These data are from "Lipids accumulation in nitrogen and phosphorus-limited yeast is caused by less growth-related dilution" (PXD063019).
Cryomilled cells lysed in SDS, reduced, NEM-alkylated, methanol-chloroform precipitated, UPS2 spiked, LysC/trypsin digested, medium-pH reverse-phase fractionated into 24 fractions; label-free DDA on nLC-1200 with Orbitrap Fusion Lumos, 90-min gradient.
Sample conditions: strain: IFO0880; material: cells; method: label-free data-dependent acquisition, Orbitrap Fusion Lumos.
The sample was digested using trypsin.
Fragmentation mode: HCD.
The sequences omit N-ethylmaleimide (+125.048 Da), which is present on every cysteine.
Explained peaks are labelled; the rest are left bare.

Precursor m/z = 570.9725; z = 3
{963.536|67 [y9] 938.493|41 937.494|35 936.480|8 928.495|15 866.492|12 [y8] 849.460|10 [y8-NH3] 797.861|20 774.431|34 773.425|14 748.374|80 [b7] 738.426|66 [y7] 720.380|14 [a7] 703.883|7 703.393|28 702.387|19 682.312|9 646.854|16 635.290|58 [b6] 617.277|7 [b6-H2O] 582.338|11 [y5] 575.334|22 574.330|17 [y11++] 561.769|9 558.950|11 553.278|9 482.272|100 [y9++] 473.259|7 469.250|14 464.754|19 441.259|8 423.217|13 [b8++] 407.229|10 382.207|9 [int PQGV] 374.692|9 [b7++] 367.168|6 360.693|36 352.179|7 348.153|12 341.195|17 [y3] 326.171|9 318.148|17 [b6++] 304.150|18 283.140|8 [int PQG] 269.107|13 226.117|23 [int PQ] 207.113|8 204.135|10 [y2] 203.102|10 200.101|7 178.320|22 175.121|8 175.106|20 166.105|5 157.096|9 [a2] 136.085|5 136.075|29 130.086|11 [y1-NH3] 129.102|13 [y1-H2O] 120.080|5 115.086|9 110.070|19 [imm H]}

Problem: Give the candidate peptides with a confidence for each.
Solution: SPQHNALPQGVQIHGK
Confidence: secure
Runners-up: none in contention

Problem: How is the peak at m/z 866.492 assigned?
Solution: That peak, m/z 866.492, is y8: the last 8 residues (QGVQIHGK), charge 1+.

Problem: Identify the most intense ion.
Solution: The signal at m/z 482.272 is annotated y9++: the last 9 residues (PQGVQIHGK), charge 2+.

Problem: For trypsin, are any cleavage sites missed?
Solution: The peptide contains none.

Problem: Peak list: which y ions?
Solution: y2, y3, y5, y7, y8, y9 and y11.